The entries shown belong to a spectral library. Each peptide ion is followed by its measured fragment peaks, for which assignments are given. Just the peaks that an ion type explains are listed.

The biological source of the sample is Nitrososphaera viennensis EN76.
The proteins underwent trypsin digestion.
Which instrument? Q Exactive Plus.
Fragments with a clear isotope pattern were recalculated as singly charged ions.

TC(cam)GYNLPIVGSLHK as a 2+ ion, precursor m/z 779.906
110.071 (12) (imm. H); 129.102 (16) (y1-H2O); 130.086 (5) (y1-NH3)
136.076 (3) (imm. Y); 147.113 (12) (y1); 218.059 (2) (C(cam)G internal)
234.090 (3) (a2); 262.085 (30) (b2); 266.162 (4) (y2-H2O)
278.115 (1) (YN internal); 284.172 (12) (y2); 319.106 (22) (b3)
381.124 (2) (C(cam)GY internal); 397.254 (3) (y3); 541.309 (12) (y5)
578.205 (3) (b5-H2O); 579.187 (4) (b5-NH3); 596.215 (2) (b5)
640.379 (10) (y6); 692.268 (4) (b6-NH3); 709.297 (8) (b6)
850.512 (100) (y8); 963.596 (11) (y9); 1077.636 (10) (y10)
1297.736 (18) (y12)
ID confidence: 99%